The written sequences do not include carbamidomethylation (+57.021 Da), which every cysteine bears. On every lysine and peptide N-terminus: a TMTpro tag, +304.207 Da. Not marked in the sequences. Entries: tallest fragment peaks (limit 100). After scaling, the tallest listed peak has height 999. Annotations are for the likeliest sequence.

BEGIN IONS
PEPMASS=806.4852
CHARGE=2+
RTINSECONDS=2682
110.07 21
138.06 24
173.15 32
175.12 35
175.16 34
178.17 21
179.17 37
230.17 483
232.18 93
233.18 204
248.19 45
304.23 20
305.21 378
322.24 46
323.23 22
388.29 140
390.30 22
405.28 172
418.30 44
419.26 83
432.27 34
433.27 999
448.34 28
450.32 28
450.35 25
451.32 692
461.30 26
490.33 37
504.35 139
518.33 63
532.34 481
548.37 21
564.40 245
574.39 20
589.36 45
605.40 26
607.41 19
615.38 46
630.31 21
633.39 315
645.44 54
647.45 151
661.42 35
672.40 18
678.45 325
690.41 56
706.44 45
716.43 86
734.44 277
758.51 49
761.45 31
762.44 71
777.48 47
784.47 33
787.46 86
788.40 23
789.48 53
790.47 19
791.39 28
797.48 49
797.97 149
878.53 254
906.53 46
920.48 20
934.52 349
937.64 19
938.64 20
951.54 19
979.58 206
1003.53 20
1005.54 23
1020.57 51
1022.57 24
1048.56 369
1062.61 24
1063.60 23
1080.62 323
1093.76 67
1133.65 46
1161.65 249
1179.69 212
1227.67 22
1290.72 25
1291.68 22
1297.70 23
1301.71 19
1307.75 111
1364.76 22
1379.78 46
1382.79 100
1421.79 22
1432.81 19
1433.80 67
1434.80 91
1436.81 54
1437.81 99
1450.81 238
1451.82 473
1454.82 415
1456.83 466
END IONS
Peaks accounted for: 451.32 y1, 564.40 y2, 678.45 y3, 878.53 y5, 979.58 y6, 1080.62 y7, 1179.69 y8, 433.27 b1, 532.34 b2, 633.39 b3, 734.44 b4, 934.52 b6, 1048.56 b7, 1161.65 b8, 661.42 y3-NH3, 789.48 y4-H2O, 790.47 y4-NH3, 1062.61 y7-H2O, 1063.60 y7-NH3, 615.38 b3-H2O, 716.43 b4-H2O, 787.46 b5-H2O, 405.28 a1, 504.35 a2, 605.40 a3, 706.44 a4, 906.53 a6, 1020.57 a7, 1133.65 a8, 797.48 precursor-H2O²⁺, 797.97 precursor-NH3²⁺, 305.21 tag ion
Top hit: QVTTAENLK
How sure: very strong
Alternatives: none in contention
Mods: only the fixed ones
Matched intensity: 58%
Protein match: Origin recognition complex subunit 5 (ORC5, O43913)
Protein positions: 108-116
Organism: Homo sapiens
Measured neutral mass: 1610.956 Da
Order taken from the database: A5-E6

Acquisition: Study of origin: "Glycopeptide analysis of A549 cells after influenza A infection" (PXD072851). Sample details: organism: Homo sapiens; influenza A virus; strain: A549; material: cells; fraction: F13. Digestion: trypsin. Dissociation method: HCD.